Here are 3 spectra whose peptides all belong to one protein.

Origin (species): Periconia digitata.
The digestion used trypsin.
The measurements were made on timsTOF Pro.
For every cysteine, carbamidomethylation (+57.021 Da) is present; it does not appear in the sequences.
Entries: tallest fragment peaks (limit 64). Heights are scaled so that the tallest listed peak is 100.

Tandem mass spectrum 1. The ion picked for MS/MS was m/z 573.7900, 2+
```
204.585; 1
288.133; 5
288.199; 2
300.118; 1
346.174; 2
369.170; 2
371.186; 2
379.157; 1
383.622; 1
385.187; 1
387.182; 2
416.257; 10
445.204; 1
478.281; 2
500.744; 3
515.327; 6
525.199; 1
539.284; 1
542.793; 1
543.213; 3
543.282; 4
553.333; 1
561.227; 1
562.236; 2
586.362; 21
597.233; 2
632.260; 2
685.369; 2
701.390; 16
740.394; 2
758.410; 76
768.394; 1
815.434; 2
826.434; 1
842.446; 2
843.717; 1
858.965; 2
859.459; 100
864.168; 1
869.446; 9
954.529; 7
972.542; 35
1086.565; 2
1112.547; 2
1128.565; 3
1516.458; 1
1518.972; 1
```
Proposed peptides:
* (carb)-MLTGDAVGIAR, probability 0.90
Labelled peaks: {"b2": 288.133, "internal LTGD": 387.182, "y4": 416.257, "y5": 515.327, "b5-H2O": 543.213, "b5": 561.227, "y6": 586.362, "b6": 632.260, "y7": 701.390, "y8-H2O": 740.394, "y8": 758.410, "y9": 859.459, "y10-H2O": 954.529, "y10": 972.542}

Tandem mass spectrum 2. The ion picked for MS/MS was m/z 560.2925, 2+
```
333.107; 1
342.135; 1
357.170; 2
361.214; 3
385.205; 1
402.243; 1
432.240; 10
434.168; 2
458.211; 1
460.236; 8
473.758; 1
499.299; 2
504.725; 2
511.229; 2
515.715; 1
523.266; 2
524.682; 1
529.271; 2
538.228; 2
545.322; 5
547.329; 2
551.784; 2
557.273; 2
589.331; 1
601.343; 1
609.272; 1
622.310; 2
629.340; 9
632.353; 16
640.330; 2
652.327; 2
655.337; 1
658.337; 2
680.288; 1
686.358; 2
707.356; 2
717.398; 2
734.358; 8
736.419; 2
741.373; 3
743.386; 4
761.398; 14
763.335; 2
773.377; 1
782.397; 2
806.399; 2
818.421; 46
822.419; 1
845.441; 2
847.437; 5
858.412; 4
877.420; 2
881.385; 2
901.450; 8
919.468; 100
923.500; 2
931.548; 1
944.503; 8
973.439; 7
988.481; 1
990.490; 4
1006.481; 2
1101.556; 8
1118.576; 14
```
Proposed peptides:
* SITGESLAVDK, probability 0.99
Labelled peaks: {"y3": 361.214, "y4": 432.240, "y9(2+)": 460.236, "y5": 545.322, "parent-NH3(2+)": 551.784, "y6": 632.353, "b8-H2O": 741.373, "y7-H2O": 743.386, "y7": 761.398, "y8": 818.421, "y9-H2O": 901.450, "y9": 919.468}

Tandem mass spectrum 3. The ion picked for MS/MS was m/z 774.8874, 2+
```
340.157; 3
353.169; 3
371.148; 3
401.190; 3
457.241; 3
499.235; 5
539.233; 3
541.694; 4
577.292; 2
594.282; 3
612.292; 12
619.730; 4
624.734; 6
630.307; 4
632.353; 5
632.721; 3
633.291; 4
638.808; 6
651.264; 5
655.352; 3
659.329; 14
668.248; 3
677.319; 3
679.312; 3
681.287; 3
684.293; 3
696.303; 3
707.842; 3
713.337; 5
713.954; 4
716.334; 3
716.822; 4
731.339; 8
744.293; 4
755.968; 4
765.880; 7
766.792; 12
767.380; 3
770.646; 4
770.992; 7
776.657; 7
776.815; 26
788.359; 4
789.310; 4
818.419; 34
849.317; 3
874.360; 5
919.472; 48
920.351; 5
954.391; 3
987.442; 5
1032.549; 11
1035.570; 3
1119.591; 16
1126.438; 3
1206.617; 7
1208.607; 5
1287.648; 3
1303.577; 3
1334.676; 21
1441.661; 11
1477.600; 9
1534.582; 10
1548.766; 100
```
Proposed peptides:
* VDQSSITGESLAVDK, probability 0.99
Labelled peaks: {"b6-H2O": 612.292, "b6": 630.307, "y6": 632.353, "y13-NH3(2+)": 659.329, "b7-H2O": 713.337, "parent-H2O(2+)": 765.880, "y8": 818.419, "y9": 919.472, "b10-NH3": 987.442, "y10": 1032.549, "y11": 1119.591, "y12": 1206.617, "b13": 1287.648, "y13": 1334.676, "parent": 1548.766}

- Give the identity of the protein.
  Plasma membrane ATPase (PDIGIT_LOCUS4206, A0A9W4U9A9).

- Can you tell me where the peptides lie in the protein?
  VDQSSITGESLAVDK (231-245), SITGESLAVDK (235-245), MLTGDAVGIAR (565-575).

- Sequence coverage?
  They cover 26 of 938 residues (3%).